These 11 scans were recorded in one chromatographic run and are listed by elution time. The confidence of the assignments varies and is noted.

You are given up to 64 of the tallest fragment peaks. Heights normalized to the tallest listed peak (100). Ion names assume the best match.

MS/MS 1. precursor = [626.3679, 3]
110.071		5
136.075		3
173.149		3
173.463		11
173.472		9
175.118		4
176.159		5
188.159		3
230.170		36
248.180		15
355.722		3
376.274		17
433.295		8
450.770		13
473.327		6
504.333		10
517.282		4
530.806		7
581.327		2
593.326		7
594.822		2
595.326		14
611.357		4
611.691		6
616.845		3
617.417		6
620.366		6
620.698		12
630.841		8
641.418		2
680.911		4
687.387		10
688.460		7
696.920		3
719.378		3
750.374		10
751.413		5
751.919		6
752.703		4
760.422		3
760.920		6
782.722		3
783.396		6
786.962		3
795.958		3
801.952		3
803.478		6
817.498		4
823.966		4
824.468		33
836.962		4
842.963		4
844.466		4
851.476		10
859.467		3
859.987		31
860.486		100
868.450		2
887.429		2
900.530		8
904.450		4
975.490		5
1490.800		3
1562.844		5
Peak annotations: 230.170 is cleaved tag, 376.274 is y1+, 504.333 is y2+, 517.282 is b3+, 530.806 is b5++, 595.326 is b6++, 617.417 is y3+, 620.366 is precursor-H2O+++, 620.698 is precursor-NH3+++, 630.841 is b7++, 680.911 is y7++, 687.387 is b8++, 688.460 is y4+, 751.413 is b9++, 751.919 is b9++ isotope, 795.958 is y9++, 817.498 is y5+
Call: [+229.1629]-GTEK[+229.1629]E[+57.0215]EAIQK[+229.1629]
Estimated confidence: 75%
Alternative assignments: something else (confidence 25%)

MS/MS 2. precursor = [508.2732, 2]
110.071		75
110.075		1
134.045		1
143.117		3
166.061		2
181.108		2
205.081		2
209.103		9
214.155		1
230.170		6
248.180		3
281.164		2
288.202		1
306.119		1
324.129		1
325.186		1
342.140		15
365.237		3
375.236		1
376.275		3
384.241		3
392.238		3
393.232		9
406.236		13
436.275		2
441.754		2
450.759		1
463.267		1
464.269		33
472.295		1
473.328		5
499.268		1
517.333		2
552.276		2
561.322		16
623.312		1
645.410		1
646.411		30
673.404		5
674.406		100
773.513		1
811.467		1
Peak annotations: 110.071 is immonium H, 134.045 is y1+, 181.108 is internal-HA-CO, 205.081 is y2+, 209.103 is internal-HA, 230.170 is cleaved tag, 324.129 is y3-H2O+, 342.140 is y3+, 365.237 is a1+, 393.232 is b1+, 406.236 is b5++, 436.275 is a2+, 441.754 is b6++, 464.269 is b2+, 499.268 is precursor-H2O++, 552.276 is y5+, 561.322 is b3+, 623.312 is y6+, 646.411 is a4+, 674.406 is b4+, 811.467 is b5+
Call: [+229.1629]-YAPIHAD
Estimated confidence: 98%
Chemical formula: C44[13C]4H71N10[15N]O13; Stretches of unproven order: none

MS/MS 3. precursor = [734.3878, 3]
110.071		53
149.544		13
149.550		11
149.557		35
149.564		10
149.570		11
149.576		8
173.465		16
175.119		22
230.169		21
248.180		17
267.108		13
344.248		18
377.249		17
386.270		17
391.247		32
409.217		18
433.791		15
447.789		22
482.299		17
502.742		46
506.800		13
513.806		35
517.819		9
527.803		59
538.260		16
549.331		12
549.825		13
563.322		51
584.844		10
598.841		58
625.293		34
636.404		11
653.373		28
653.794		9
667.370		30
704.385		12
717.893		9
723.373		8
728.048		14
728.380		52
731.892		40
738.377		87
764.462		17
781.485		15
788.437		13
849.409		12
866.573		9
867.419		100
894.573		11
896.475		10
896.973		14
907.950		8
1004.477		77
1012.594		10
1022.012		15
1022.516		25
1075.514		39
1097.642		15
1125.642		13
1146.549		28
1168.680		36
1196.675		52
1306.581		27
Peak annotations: 110.071 is immonium H, 175.119 is y1+, 230.169 is cleaved tag, 267.108 is internal-HE, 386.270 is b1+, 391.247 is b5++, 409.217 is y3+, 447.789 is b6++, 502.742 is y8++, 527.803 is b7++, 538.260 is y4+, 563.322 is b8++, 598.841 is b9++, 625.293 is y5+, 636.404 is b4-NH3+, 653.794 is y11++, 667.370 is b10++, 723.373 is b11-NH3++, 728.048 is precursor-H2O+++, 728.380 is precursor-NH3+++, 731.892 is b11++, 738.377 is y6+, 764.462 is b5-NH3+, 781.485 is b5+, 788.437 is b12++, 849.409 is y7-H2O+, 866.573 is a6+, 867.419 is y7+, 894.573 is b6+, 896.475 is b14++, 896.973 is b14++ isotope, 907.950 is y16++, 1004.477 is y8+, 1075.514 is y9+, 1097.642 is a8+, 1125.642 is b8+, 1146.549 is y10+, 1168.680 is a9+, 1196.675 is b9+, 1306.581 is y11+
Call: [+229.1629]-RPAVQLC[+57.0215]AAHELSEFSR with an M+1 precursor
Estimated confidence: 99%
Chemical formula: C92[13C]4H155N28[15N]O28S; Stretches of unproven order: P2-Q5, F15-S16

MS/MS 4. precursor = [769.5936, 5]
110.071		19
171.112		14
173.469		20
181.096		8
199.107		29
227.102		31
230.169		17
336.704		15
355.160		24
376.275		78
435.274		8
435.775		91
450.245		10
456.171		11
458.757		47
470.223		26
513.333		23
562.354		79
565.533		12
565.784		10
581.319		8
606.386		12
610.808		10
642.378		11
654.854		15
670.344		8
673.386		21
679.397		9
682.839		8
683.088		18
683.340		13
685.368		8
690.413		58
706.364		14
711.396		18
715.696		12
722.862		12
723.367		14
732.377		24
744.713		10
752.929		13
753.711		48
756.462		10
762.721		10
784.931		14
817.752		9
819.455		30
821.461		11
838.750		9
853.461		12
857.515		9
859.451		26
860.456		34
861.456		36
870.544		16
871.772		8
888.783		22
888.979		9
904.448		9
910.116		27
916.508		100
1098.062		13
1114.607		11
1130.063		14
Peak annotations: 110.071 is immonium H, 171.112 is internal-PT-CO, 181.096 is internal-PT-H2O, 199.107 is internal-PT, 227.102 is internal-PE, 230.169 is cleaved tag, 355.160 is internal-PEQ, 376.275 is y1+, 435.775 is b4++, 450.245 is y5-NH3++, 458.757 is y5++, 470.223 is internal-PTGVD, 562.354 is y2+, 581.319 is b7++, 654.854 is b8++, 673.386 is y3-NH3+, 690.413 is y3+, 711.396 is b9++, 715.696 is b15+++, 753.711 is b16+++, 784.931 is b10++, 819.455 is y4+, 838.750 is b19+++, 853.461 is b11++, 870.544 is b4+, 871.772 is b20+++, 888.979 is b12++, 910.116 is b21+++, 916.508 is y5+, 1114.607 is y7+, 1130.063 is b16++
Call: [+229.1629]-K[+229.1629]APN[+0.9840]GSM[+15.9949]FLFHAC[+57.0215]AHNPTGVDPTPEQWK[+229.1629] with an M+2 precursor
Estimated confidence: 90%
Chemical formula: C164[13C]12H264N41[15N]3O48S2; Stretches of unproven order: K1-N4, G5-M7, C13-H15, P17-G19, P22-T23

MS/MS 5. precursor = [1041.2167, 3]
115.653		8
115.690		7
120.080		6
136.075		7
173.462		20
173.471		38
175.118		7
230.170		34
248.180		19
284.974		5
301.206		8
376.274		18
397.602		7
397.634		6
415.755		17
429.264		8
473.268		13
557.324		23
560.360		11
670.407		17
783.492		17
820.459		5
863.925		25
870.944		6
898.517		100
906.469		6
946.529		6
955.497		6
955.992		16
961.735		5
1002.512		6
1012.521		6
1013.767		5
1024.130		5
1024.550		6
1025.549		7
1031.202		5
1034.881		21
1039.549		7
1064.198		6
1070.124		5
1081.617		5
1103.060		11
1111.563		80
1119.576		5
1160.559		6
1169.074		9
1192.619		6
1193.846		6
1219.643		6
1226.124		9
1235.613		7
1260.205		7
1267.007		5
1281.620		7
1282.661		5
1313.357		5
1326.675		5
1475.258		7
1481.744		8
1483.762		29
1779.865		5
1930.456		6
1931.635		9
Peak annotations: 120.080 is immonium F, 230.170 is cleaved tag, 301.206 is b1+, 376.274 is y1+, 415.755 is y5++, 429.264 is b2+, 473.268 is y6++, 557.324 is b3+, 560.360 is y3+, 670.407 is b4+, 783.492 is b5+, 898.517 is b6+, 955.497 is y16++, 955.992 is y16++ isotope, 1034.881 is precursor-NH3+++, 1103.060 is y19-NH3++, 1111.563 is y19++, 1160.559 is y20-NH3++, 1169.074 is y20++
Call: [+229.1629]-AQQLLDPSQGLGFTSLSSDDRNPSK[+229.1629] with an M+2 precursor
Estimated confidence: 90%
Chemical formula: C128[13C]8H221N35[15N]2O46; Stretches of unproven order: P7-Q9, G10-D19, R21-N22, P23-S24

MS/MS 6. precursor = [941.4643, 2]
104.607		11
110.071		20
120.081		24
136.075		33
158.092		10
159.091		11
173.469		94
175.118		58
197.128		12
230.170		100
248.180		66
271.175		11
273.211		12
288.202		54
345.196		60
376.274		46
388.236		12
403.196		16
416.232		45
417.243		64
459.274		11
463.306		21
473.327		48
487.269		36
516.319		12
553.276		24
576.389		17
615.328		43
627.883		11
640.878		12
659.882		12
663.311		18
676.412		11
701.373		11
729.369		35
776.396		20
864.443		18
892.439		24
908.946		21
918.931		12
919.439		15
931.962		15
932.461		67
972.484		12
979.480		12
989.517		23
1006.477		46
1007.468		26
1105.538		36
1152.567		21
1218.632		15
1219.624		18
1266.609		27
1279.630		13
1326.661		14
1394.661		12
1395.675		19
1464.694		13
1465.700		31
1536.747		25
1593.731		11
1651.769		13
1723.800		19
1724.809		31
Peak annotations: 136.075 is immonium Y, 158.092 is y1-NH3+, 175.118 is y1+, 230.170 is cleaved tag, 271.175 is y2-NH3+, 288.202 is y2+, 345.196 is b1+, 388.236 is a2+, 416.232 is b2+, 417.243 is y3+, 459.274 is a3+, 487.269 is b3+, 615.328 is b4+, 663.311 is y5+, 701.373 is a5+, 729.369 is b5+, 776.396 is y6+, 864.443 is a6+, 892.439 is b6+, 931.962 is precursor-H2O++, 932.461 is precursor-NH3++, 972.484 is y8-NH3+, 1006.477 is b7+, 1105.538 is b8+, 1152.567 is y9+, 1218.632 is b9+, 1266.609 is y10+, 1394.661 is y11+, 1395.675 is y11+ isotope, 1464.694 is b11+, 1465.700 is y12+, 1536.747 is y13+, 1593.731 is b12+
Call: [+229.1629]-DAAQNYNVLMDEIR with an M+1 precursor
Estimated confidence: 90%
Chemical formula: C77[13C]4H130N21[15N]O27S; Stretches of unproven order: M10-D11

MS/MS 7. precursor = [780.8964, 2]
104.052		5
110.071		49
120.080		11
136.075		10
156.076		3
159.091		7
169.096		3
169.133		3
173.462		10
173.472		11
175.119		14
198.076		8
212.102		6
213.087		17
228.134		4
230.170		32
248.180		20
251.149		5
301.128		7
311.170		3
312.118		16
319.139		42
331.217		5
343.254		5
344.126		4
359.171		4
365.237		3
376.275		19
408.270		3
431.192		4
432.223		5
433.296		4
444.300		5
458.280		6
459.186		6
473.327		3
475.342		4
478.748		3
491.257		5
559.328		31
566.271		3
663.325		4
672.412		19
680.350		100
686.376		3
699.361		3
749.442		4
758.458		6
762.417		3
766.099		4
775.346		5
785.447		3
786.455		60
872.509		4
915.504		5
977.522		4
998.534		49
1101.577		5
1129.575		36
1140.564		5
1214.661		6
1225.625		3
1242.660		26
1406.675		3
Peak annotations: 104.052 is immonium M, 110.071 is immonium H, 136.075 is immonium Y, 212.102 is internal-NP, 213.087 is internal-PD, 228.134 is internal-IN, 230.170 is cleaved tag, 251.149 is internal-LH, 301.128 is y2-H2O+, 319.139 is y2+, 331.217 is b1+, 344.126 is internal-PDM, 432.223 is y3+, 444.300 is b2+, 559.328 is b3+, 672.412 is b4+, 758.458 is a5+, 775.346 is y6+, 786.455 is b5+, 998.534 is b7+, 1101.577 is a8+, 1129.575 is b8+, 1214.661 is a9+, 1225.625 is b9-NH3+, 1242.660 is b9+
Call: [+229.1629]-TIDINPDMLHY
Estimated confidence: 99%
Chemical formula: C67[13C]4H110N15[15N]O21S; Stretches of unproven order: P6-D7, H10-Y11

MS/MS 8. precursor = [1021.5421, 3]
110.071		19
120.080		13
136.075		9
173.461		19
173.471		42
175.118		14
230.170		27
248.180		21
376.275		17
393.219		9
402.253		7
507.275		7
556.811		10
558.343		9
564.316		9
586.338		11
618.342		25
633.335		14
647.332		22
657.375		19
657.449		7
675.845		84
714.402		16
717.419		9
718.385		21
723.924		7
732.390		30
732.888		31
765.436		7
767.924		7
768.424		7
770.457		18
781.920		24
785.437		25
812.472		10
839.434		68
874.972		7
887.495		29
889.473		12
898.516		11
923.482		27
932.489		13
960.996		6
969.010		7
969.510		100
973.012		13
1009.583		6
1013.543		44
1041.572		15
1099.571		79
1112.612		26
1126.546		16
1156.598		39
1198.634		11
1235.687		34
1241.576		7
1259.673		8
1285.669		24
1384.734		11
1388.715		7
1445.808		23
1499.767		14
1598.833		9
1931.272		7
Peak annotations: 110.071 is immonium H, 175.118 is y1+, 230.170 is cleaved tag, 558.343 is a3+, 586.338 is b3+, 647.332 is b10++, 657.375 is b4+, 675.845 is b11++, 732.390 is b12++, 732.888 is b12++ isotope, 770.457 is b5+, 781.920 is b13++, 839.434 is b14++, 887.495 is y8+, 923.482 is b16-H2O++, 932.489 is b16++, 973.012 is b17-H2O++, 1041.572 is b8+, 1099.571 is y10+, 1156.598 is b9+, 1198.634 is y11+, 1285.669 is y12+, 1384.734 is y13+, 1499.767 is y14+, 1598.833 is y15+
Call: [+229.1629]-ENIALGVDDHGLVDVSVPDSQIEAALR with an M+1 precursor
Estimated confidence: 99%
Chemical formula: C129[13C]4H218N35[15N]O46; Stretches of unproven order: E1-I3, G6-D8, P18-D19, S20-L26

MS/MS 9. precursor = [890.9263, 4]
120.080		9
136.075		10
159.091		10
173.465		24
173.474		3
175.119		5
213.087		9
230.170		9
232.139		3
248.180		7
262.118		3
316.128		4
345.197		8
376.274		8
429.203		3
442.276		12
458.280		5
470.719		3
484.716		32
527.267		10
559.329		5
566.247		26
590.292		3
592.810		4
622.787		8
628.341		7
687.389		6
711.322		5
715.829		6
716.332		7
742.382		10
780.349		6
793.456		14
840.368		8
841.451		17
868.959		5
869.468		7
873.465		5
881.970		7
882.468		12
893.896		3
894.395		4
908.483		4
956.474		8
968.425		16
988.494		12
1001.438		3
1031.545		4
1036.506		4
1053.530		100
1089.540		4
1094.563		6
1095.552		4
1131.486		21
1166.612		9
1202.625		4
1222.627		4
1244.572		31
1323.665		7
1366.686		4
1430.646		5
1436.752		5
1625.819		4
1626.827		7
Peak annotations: 120.080 is immonium F, 136.075 is immonium Y, 159.091 is immonium W, 175.119 is y1+, 213.087 is internal-PD, 230.170 is cleaved tag, 232.139 is y2+, 262.118 is internal-FN, 316.128 is internal-WE, 442.276 is y4+, 484.716 is b6++, 527.267 is y10++, 566.247 is b7++, 622.787 is b8++, 628.341 is y6+, 711.322 is b4+, 715.829 is b9++, 716.332 is b9++ isotope, 742.382 is y7+, 780.349 is b10++, 840.368 is b5+, 841.451 is y8+, 893.896 is b13-H2O++, 894.395 is b13-H2O++ isotope, 956.474 is y9+, 968.425 is b6+, 1001.438 is b16-H2O++, 1036.506 is y10-NH3+, 1053.530 is y10+, 1131.486 is b7+, 1166.612 is y11+, 1244.572 is b8+, 1430.646 is b9+
Call: [+229.1629]-HNDDEQYIWESSAGGTFNIIPDVNGEPLGR with an M+1 precursor
Estimated confidence: 90%
Alternative assignments: [+229.1629]-HNDDEQYIWESSAGGTFN[+0.9840]IIPDVNGEPLGR (confidence 10%)
The 1 Da shift has two readings: isotope or deamidation.
Chemical formula: C153[13C]4H232N41[15N]O53; Stretches of unproven order: H1-D4, S11-I19, G25-E26, P27-L28

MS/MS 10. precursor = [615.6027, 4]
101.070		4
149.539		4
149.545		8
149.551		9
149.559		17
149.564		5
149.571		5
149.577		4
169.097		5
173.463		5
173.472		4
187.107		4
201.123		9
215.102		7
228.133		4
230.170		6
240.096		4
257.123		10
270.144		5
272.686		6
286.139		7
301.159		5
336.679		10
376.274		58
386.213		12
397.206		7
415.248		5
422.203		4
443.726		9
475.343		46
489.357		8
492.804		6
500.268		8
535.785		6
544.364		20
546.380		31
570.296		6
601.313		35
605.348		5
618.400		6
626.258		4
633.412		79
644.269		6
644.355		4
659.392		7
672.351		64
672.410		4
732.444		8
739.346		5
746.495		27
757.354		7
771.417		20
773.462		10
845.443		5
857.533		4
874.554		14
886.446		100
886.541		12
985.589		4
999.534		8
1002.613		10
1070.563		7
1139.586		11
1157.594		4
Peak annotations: 101.070 is immonium Q, 169.097 is internal-SV-H2O, 187.107 is internal-SV, 201.123 is internal-SL, 215.102 is internal-VD, 228.133 is internal-VQ, 230.170 is cleaved tag, 257.123 is internal-QQ, 286.139 is internal-AVD, 376.274 is y1+, 415.248 is b2+, 475.343 is y2+, 492.804 is y7-H2O++, 546.380 is y3+, 601.313 is b4+, 633.412 is y4+, 644.355 is a5+, 672.351 is b5+, 746.495 is y5+, 771.417 is b6+, 857.533 is y6-NH3+, 874.554 is y6+, 886.446 is b7+, 985.589 is y7-NH3+, 999.534 is b8+, 1002.613 is y7+, 1070.563 is b9+, 1139.586 is b10-H2O+, 1157.594 is b10+
Call: [+229.1629]-GQGEAVDLASLSVQQLSAVK[+229.1629] with an M+1 precursor
Estimated confidence: 99%
Chemical formula: C101[13C]8H186N26[15N]2O35; Stretches of unproven order: G1-Q2, G3-E4, L11-V13

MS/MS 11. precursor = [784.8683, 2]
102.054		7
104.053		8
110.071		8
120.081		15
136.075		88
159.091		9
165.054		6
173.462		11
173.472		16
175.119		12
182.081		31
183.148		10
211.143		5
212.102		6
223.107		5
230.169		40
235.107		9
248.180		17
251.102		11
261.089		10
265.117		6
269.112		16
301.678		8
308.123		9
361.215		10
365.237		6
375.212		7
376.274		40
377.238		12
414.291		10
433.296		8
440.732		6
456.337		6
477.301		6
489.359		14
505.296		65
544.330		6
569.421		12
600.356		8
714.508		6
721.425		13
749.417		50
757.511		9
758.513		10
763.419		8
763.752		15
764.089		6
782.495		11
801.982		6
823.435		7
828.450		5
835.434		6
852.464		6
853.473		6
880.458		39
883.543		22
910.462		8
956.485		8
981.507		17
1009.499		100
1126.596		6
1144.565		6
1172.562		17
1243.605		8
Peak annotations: 102.054 is immonium E, 104.053 is immonium M, 120.081 is immonium F, 136.075 is immonium Y, 182.081 is y1+, 230.169 is cleaved tag, 235.107 is internal-YA, 251.102 is y2-H2O+, 261.089 is internal-ME, 269.112 is y2+, 308.123 is y3-H2O+, 377.238 is b1+, 477.301 is a2+, 505.296 is b2+, 721.425 is a4+, 749.417 is b4+, 852.464 is a5+, 853.473 is a5+ isotope, 880.458 is b5+, 981.507 is a6+, 1009.499 is b6+, 1144.565 is a7+, 1172.562 is b7+, 1243.605 is b8+
Call: [+229.1629]-FQPFMEYAGSY
Estimated confidence: 99%
Chemical formula: C72[13C]4H102N13[15N]O20S; Stretches of unproven order: P3-F4

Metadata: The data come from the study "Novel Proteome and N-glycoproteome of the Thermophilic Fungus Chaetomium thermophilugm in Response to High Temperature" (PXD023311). This one is from Thermochaetoides thermophila. Recorded for this sample: strain: CGMCC 3.17990; material: mycelium; medium: CCM medium; time: 3 days growth; temperature: 30, 50 and 55 °C mixed in one TMT set; fraction: 9. Proteins were proteolysed with trypsin. Acquired on Q Exactive Plus with HCD.